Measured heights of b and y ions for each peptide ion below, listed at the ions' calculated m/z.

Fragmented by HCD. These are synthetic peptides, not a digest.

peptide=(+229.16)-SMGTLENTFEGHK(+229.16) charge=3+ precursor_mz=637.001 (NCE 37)
257.1710	44	y(2)++
285.6817	25	y(3)++
317.2022	12	b(1)
350.2030	9	y(4)++
376.2757	100	y(1)
423.7372	10	y(5)++
448.2427	10	b(2)
474.2610	5	y(6)++
505.2642	16	b(3)
513.3347	33	y(2)
531.2825	3	y(7)++
570.3561	76	y(3)
606.3119	69	b(4)
699.3987	52	y(4)
719.3959	64	b(5)
846.4671	28	y(5)
848.4385	65	b(6)
947.5148	11	y(6)
962.4814	31	b(7)
1061.5577	6	y(7)
1063.5292	16	b(8)
1210.5975	3	b(9)
1339.6401	4	b(10)
1396.6616	4	b(11)

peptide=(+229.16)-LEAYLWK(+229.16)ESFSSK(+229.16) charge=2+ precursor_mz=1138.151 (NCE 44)
343.2543	49	b(1)
376.2757	38	y(1)
463.3078	21	y(2)
472.2969	100	b(2)
543.3340	95	b(3)
550.3398	23	y(3)
635.8740	3	y(7)++
681.9129	4	b(7)++
697.4082	13	y(4)
706.3973	96	b(4)
746.4342	4	b(8)++
784.4402	21	y(5)
785.4557	8	y(9)++
819.4814	50	b(5)
913.4828	16	y(6)
1005.5607	9	b(6)
1270.7407	8	y(7)
1362.8186	5	b(7)

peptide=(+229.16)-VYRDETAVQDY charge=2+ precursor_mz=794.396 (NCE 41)
182.0812	95	y(1)
297.1081	26	y(2)
329.2386	88	b(1)
446.7399	72	b(5)++
492.3019	58	b(2)
497.2638	86	b(6)++
532.7823	100	b(7)++
582.3165	34	b(8)++
646.3458	31	b(9)++
648.4031	17	b(3)
703.8593	46	b(10)++
763.4300	42	b(4)
892.4726	43	b(5)
993.5203	65	b(6)
1064.5574	89	b(7)
1096.4906	14	y(9)
1163.6259	28	b(8)
1259.5538	6	y(10)
1291.6843	5	b(9)
1406.7113	6	b(10)

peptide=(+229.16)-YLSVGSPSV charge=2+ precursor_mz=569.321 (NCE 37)
118.0863	6	y(1)
205.1183	29	y(2)
302.1711	100	y(3)
389.2031	4	y(4)
393.2336	46	b(1)
506.3176	37	b(2)
593.3496	85	b(3)
692.4180	35	b(4)
749.4395	99	b(5)
836.4716	83	b(6)